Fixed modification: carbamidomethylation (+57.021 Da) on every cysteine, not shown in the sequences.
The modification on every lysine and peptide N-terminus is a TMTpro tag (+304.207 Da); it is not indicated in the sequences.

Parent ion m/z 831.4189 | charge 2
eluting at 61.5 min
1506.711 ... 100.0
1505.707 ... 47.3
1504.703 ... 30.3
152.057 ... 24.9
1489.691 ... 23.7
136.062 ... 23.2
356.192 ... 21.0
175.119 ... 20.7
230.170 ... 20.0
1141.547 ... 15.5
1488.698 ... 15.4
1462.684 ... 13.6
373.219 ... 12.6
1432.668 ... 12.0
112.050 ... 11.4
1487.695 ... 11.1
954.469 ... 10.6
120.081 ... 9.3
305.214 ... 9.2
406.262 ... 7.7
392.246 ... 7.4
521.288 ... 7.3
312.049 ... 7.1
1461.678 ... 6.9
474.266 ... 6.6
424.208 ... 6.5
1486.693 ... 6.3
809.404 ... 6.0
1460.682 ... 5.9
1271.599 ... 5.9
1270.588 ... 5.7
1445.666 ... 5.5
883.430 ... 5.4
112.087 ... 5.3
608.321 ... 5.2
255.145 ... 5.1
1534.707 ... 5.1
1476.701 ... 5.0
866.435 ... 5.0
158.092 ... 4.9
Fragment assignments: 175.119 is y1; 373.219 is y3; 474.266 is y4; 866.435 is y8; 1141.547 is y11; 1270.588 is y12; 392.246 is b1; 521.288 is b2; 608.321 is b3; 883.430 is b6; 954.469 is b7; 158.092 is y1-NH3; 356.192 is y3-NH3; 1271.599 is b10-H2O; 112.087 is R-NH3 immonium; 120.081 is F immonium; 305.214 is whole tag
Peptide matches:
- SESSTSAFSTPTR (high)
Elemental formula: C63[13C]7H113N17[15N]2O27; Error: +0.2 ppm; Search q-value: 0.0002; From protein: PH-interacting protein (PHIP, Q8WWQ0); Protein positions: 1471-1483; Precursor neutral mass: 1660.823 Da

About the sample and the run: The analysed material came from Homo sapiens. The sample was digested using trypsin. Precursors were fragmented using HCD; instrument: Orbitrap Exploris 480.